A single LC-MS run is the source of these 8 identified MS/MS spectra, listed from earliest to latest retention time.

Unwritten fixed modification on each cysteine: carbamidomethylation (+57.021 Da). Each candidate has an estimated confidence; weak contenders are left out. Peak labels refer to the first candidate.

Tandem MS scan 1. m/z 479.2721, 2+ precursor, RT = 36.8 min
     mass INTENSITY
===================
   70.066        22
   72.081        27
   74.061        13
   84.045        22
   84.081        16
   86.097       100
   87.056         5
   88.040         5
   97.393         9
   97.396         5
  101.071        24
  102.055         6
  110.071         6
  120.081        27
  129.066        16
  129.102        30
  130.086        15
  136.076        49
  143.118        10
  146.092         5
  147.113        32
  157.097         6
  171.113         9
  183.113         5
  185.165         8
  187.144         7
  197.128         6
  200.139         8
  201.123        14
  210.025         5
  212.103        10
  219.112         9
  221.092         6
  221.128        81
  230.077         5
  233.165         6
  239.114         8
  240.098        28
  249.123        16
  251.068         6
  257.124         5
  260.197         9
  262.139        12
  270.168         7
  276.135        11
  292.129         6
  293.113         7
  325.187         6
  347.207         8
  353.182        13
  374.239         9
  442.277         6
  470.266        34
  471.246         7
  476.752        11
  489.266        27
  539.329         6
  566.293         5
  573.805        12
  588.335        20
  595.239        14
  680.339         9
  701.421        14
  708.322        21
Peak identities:
m/z 147.113: y1 +K
m/z 260.197: y2 +L
m/z 374.239: y3 +N
m/z 489.266: y4 +D
m/z 588.335: y5 +V
m/z 701.421: y6 +L
m/z 257.124: b2 +QQ
m/z 129.102: y1-18
m/z 130.086: y1-17
m/z 239.114: b2-18
m/z 240.098: b2-17
m/z 353.182: b3-17
m/z 566.293: b5-18
m/z 680.339: b6-18
m/z 101.071: a1
m/z 470.266: parent-18(2+)
m/z 72.081: V immonium
m/z 84.045: Q-17 immonium
m/z 84.081: K-17 immonium
m/z 86.097: L/I immonium
m/z 87.056: N immonium
m/z 88.040: D immonium
Ranked matches:
- QQLVDNLK (99%)

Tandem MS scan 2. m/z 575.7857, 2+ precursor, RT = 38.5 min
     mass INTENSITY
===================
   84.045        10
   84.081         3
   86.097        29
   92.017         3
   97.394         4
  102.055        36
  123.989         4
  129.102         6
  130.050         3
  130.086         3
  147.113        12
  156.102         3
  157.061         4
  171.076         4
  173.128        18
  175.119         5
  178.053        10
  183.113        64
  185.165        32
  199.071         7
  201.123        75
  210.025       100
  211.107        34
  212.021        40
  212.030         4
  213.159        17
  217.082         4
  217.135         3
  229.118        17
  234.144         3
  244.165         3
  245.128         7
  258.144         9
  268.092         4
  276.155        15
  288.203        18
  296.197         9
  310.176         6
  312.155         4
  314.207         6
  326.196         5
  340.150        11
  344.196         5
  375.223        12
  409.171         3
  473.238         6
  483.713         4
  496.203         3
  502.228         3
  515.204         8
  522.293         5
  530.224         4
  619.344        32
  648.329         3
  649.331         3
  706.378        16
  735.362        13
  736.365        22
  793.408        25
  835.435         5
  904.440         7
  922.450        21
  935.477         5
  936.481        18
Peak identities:
m/z 147.113: y1 +K
m/z 276.155: y2 +E
m/z 375.223: y3 +V
m/z 522.293: y4 +F
m/z 619.344: y5 +P
m/z 310.176: y5(2+)
m/z 706.378: y6 +S
m/z 793.408: y7 +S
m/z 922.450: y8 +E
m/z 229.118: b2 +EV
m/z 129.102: y1-18
m/z 130.086: y1-17
m/z 258.144: y2-18
m/z 904.440: y8-18
m/z 211.107: b2-18
m/z 340.150: b3-18
m/z 102.055: a1
m/z 201.123: a2
m/z 344.196: internal PFV
m/z 473.238: internal PFVE
m/z 84.045: E-18 immonium
m/z 84.081: K-17 immonium
Ranked matches:
- EVESSPFVEK (99%)
Probably mixed in: LVTVSSGTDIR [z=2] - y1 175.119, b2 213.159, y2 288.203, b3 314.207, y6 648.329, y7 735.362, y9 935.477

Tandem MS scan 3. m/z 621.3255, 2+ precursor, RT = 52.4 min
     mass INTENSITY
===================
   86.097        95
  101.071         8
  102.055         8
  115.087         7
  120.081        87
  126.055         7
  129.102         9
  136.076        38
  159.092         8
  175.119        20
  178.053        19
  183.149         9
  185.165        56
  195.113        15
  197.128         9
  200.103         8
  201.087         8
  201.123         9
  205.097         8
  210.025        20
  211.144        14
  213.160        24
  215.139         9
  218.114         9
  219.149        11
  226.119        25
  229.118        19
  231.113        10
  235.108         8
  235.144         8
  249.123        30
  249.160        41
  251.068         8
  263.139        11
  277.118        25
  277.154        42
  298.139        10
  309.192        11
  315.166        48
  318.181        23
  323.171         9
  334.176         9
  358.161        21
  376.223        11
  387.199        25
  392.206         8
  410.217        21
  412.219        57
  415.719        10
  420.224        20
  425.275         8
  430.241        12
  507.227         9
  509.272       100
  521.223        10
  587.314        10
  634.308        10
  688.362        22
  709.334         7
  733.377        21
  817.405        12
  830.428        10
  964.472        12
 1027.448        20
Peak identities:
m/z 218.114: y2 +QA
m/z 315.166: y3 +P
m/z 412.219: y4 +P
m/z 509.272: y5 +P
m/z 277.154: b2 +IY
m/z 376.223: b3 +V
m/z 634.308: b5 +EE
m/z 733.377: b6 +V
m/z 830.428: b7 +P
m/z 200.103: y2-18
m/z 201.087: y2-17
m/z 298.139: y3-17
m/z 249.160: a2
m/z 323.171: internal PPQ
m/z 358.161: internal VEE
m/z 420.224: internal PPPQ
m/z 521.223: internal YVEE
m/z 86.097: L/I immonium
m/z 101.071: Q immonium
m/z 102.055: E immonium
m/z 136.076: Y immonium
Ranked matches:
- IYVEEVPPPQA (99%)

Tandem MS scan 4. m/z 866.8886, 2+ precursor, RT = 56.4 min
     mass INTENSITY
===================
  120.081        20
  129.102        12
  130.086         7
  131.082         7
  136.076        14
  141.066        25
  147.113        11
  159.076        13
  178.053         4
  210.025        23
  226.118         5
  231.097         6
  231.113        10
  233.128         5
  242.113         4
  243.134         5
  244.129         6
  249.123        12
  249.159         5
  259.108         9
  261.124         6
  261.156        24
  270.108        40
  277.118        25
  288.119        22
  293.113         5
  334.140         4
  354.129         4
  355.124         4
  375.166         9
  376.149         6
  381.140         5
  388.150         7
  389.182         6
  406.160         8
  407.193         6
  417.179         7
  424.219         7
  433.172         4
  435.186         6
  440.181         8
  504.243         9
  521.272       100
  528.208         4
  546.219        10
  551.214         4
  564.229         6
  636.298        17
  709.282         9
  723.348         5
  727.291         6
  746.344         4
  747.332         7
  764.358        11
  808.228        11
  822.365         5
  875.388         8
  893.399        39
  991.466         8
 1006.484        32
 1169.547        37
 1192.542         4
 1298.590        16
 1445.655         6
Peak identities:
m/z 147.113: y1 +K
m/z 261.156: y2 +N
m/z 424.219: y3 +Y
m/z 521.272: y4 +P
m/z 636.298: y5 +D
m/z 764.358: y6 +Q
m/z 893.399: y7 +E
m/z 1006.484: y8 +I
m/z 1169.547: y9 +Y
m/z 1298.590: y10 +E
m/z 1445.655: y11 +F
m/z 159.076: b2 +GT
m/z 288.119: b3 +E
m/z 435.186: b4 +F
m/z 564.229: b5 +E
m/z 727.291: b6 +Y
m/z 129.102: y1-18
m/z 130.086: y1-17
m/z 244.129: y2-17
m/z 407.193: y3-17
m/z 504.243: y4-17
m/z 746.344: y6-18
m/z 747.332: y6-17
m/z 875.388: y7-18
m/z 141.066: b2-18
m/z 270.108: b3-18
m/z 417.179: b4-18
m/z 546.219: b5-18
m/z 709.282: b6-18
m/z 822.365: b7-18
m/z 131.082: a2
m/z 231.097: internal TE
m/z 233.128: internal PY-28
m/z 243.134: internal IE
m/z 249.123: internal EF-28
m/z 259.108: internal EF-18
m/z 261.124: internal PY
m/z 277.118: internal EF
m/z 293.113: internal EY
m/z 375.166: internal PYN
m/z 376.149: internal DPY
m/z 388.150: internal EFE-18
m/z 406.160: internal EFE
m/z 440.181: internal FEY
m/z 120.081: F immonium
m/z 136.076: Y immonium
Ranked matches:
- GTEFEYIEQDPYNK (99%)

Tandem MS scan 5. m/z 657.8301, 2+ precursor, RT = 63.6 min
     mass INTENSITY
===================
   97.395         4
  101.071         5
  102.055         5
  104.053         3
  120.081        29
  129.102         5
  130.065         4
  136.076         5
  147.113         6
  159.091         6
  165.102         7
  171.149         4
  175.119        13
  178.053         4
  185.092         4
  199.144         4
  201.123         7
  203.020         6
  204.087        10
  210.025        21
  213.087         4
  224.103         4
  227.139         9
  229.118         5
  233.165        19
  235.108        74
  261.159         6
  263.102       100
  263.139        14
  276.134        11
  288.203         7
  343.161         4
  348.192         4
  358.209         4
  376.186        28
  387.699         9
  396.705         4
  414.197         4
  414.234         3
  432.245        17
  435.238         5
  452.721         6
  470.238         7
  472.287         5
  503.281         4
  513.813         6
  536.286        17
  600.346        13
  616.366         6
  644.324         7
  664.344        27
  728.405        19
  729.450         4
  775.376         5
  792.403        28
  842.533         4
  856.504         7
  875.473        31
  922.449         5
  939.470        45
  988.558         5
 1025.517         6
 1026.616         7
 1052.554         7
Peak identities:
m/z 175.119: y1 +R
m/z 288.203: y2 +L
m/z 435.238: y3 +M(ox)
m/z 536.286: y4 +T
m/z 664.344: y5 +Q
m/z 792.403: y6 +Q
m/z 396.705: y6(2+)
m/z 939.470: y7 +F
m/z 470.238: y7(2+)
m/z 1052.554: y8 +I
m/z 263.102: b2 +DF
m/z 376.186: b3 +I
m/z 472.287: y4-64
m/z 600.346: y5-64
m/z 728.405: y6-64
m/z 775.376: y6-17
m/z 387.699: y6-18(2+)
m/z 875.473: y7-64
m/z 922.449: y7-17
m/z 988.558: y8-64
m/z 235.108: a2
m/z 348.192: a3
m/z 233.165: internal FI-28
m/z 261.159: internal FI
m/z 276.134: internal FQ
m/z 101.071: Q immonium
m/z 104.053: M immonium
m/z 120.081: F immonium
Ranked matches:
- DFIFQQTM(ox)LR (99%)

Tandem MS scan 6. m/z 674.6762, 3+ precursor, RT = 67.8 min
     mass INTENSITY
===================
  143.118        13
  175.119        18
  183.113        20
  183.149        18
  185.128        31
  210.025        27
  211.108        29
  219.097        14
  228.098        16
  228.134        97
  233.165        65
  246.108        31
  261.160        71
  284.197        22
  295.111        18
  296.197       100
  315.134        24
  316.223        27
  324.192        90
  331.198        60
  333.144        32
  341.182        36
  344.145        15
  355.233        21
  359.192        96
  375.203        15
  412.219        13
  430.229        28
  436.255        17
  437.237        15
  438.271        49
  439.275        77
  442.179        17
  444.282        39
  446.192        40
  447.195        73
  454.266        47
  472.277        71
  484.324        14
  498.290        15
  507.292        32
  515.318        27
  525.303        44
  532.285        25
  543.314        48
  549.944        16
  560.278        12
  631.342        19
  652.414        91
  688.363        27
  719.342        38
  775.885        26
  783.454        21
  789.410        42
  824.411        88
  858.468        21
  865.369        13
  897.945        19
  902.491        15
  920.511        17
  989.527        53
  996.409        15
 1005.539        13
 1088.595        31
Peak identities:
m/z 175.119: y1 +R
m/z 484.324: y4 +PVI
m/z 652.414: y6 +PA
m/z 783.454: y7 +M
m/z 920.511: y8 +H
m/z 719.342: y13(2+)
m/z 775.885: y14(2+) +I
m/z 824.411: y15(2+) +P
m/z 549.944: y15(3+)
m/z 897.945: y16(2+) +F
m/z 228.134: b2 +LN
m/z 375.203: b3 +F
m/z 211.108: b2-17
Ranked matches:
- LNFPIGDESEHMPAPVIR (99%)

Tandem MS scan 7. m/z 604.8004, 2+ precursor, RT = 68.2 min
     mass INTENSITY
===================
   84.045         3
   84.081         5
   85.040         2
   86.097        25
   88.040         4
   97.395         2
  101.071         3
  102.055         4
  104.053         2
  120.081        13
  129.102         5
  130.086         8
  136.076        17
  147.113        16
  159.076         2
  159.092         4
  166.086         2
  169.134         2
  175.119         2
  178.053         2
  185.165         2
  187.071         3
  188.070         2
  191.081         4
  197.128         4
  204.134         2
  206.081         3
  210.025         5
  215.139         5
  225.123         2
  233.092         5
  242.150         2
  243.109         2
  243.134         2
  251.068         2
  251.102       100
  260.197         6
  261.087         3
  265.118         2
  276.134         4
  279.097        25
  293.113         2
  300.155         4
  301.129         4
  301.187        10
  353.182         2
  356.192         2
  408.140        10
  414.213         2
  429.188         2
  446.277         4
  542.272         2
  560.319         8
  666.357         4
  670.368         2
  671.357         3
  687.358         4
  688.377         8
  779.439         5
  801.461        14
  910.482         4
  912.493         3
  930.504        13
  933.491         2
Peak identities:
m/z 147.113: y1 +K
m/z 260.197: y2 +I
m/z 446.277: y3 +W
m/z 560.319: y4 +N
m/z 688.377: y5 +Q
m/z 801.461: y6 +L
m/z 930.504: y7 +E
m/z 279.097: b2 +DY
m/z 408.140: b3 +E
m/z 129.102: y1-18
m/z 130.086: y1-17
m/z 671.357: y5-17
m/z 912.493: y7-18
m/z 261.087: b2-18
m/z 88.040: a1
m/z 251.102: a2
m/z 215.139: internal EL-28
m/z 225.123: internal EL-18
m/z 242.150: internal LQ
m/z 243.109: internal QN
m/z 243.134: internal EL
m/z 265.118: internal YE-28
m/z 293.113: internal YE
m/z 301.129: internal NW
m/z 356.192: internal LQN
m/z 414.213: internal NWI
m/z 429.188: internal QNW
m/z 542.272: internal LQNW
m/z 84.045: E-18 immonium
m/z 84.081: K-17 immonium
m/z 86.097: L/I immonium
m/z 101.071: Q immonium
m/z 102.055: E immonium
m/z 136.076: Y immonium
m/z 159.092: W immonium
Ranked matches:
- DYELQNWIK (99%)

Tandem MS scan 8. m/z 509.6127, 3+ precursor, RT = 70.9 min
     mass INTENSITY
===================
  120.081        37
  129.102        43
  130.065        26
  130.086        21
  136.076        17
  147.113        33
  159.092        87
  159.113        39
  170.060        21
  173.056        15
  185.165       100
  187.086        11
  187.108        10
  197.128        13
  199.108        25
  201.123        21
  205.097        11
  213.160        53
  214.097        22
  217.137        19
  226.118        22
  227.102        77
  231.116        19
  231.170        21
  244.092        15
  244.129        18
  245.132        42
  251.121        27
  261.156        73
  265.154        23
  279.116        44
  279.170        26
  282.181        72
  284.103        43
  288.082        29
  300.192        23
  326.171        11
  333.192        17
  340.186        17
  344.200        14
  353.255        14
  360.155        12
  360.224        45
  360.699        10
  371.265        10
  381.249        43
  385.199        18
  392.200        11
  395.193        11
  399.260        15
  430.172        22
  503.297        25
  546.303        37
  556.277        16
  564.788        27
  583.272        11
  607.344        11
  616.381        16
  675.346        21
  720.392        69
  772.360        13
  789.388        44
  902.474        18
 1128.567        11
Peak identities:
m/z 147.113: y1 +K
m/z 261.156: y2 +N
m/z 360.224: y3 +V
m/z 546.303: y4 +W
m/z 675.346: y5 +E
m/z 789.388: y6 +N
m/z 902.474: y7 +I
m/z 1128.567: y9 +PE
m/z 564.788: y9(2+)
m/z 213.160: b2 +VL
m/z 300.192: b3 +S
m/z 399.260: b4 +V
m/z 129.102: y1-18
m/z 130.086: y1-17
m/z 244.129: y2-17
m/z 772.360: y6-17
m/z 556.277: y9-17(2+)
m/z 282.181: b3-18
m/z 381.249: b4-18
m/z 607.344: b6-18
m/z 185.165: a2
m/z 371.265: a4
m/z 159.113: internal SV-28
m/z 187.108: internal SV
m/z 197.128: internal VP
m/z 199.108: internal PE-28
m/z 201.123: internal LS
m/z 227.102: internal PE
m/z 244.092: internal NE
m/z 326.171: internal VPE
m/z 340.186: internal PEI
m/z 430.172: internal NEW
m/z 583.272: internal PEINE
m/z 159.092: W immonium
Ranked matches:
- VLSVPEINEWVNK (99%)

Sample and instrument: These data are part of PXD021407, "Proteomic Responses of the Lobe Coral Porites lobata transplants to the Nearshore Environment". Sampled organism(s): Porites lobata. Recorded for this sample: material: coral fragment; extract: host S9 post-mitochondrial protein fraction, tryptic digest. The protease here was trypsin. Mass spectrometer: Q Exactive. Fragmentation method: HCD.